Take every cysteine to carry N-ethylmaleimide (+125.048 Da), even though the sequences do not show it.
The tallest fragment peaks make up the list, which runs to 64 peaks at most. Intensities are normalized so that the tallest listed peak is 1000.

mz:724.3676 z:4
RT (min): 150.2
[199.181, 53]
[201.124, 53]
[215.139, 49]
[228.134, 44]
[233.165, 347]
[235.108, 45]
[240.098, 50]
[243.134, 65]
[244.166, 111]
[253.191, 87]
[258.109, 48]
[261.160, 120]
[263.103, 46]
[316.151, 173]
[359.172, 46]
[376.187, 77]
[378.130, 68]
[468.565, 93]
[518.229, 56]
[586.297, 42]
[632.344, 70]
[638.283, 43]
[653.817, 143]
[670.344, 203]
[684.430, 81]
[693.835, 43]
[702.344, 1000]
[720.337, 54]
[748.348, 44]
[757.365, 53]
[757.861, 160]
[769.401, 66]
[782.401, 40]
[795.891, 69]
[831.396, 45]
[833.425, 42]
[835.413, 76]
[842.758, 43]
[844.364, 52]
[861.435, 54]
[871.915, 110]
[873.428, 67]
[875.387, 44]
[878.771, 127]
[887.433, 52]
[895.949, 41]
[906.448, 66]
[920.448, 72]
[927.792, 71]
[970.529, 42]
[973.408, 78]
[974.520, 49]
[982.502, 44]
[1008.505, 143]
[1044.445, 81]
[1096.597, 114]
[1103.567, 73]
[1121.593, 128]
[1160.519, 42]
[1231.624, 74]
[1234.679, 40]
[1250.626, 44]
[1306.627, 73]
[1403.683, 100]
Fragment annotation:
ion	m/z
y2	244.166
y6	632.344
y7	769.401
y11	1306.627
y11++	653.817
y12	1403.683
y12++	702.344
y12+++	468.565
y15++	887.433
y22+++	878.771
y23+++	927.792
b2	261.160
b3	376.187
b5	638.283
b8	1008.505
b9	1121.593
b10	1234.679
y12-CH4SO++	670.344
y12-NH3++	693.835
y13-NH3++	757.861
a2	233.165
int EI-CO	215.139
int FD-CO	235.108
int EQ-H2O	240.098
int EI	243.134
int EQ	258.109
int FD	263.103
int DFD	378.130
Suggested sequence: IFDFDLKEILEQPPYNYHGIM(ox)APK
Chance of being right: 99%
Other possibilities: none close
Precursor mass error: +1.8 ppm; Explained intensity: 61%; Backbone bonds with an ion: 12 of 23; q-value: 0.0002; Residues whose order the peaks leave open: F4-D5, L6-E8, E11-Q12, P14-Y17, G19-A22, P23-K24

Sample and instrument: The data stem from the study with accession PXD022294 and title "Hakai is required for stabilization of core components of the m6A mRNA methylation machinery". Sample: Drosophila melanogaster. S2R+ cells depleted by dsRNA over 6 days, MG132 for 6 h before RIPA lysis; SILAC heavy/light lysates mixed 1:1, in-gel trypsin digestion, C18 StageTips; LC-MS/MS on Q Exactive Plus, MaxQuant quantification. Sample conditions: strain: S2R+; material: cells; silac mix: Hakai knockdown (heavy) vs lacZ control knockdown (light), forward. The proteins were cleaved with trypsin. The mass spectrometer used was Q Exactive Plus, with HCD as the fragmentation method.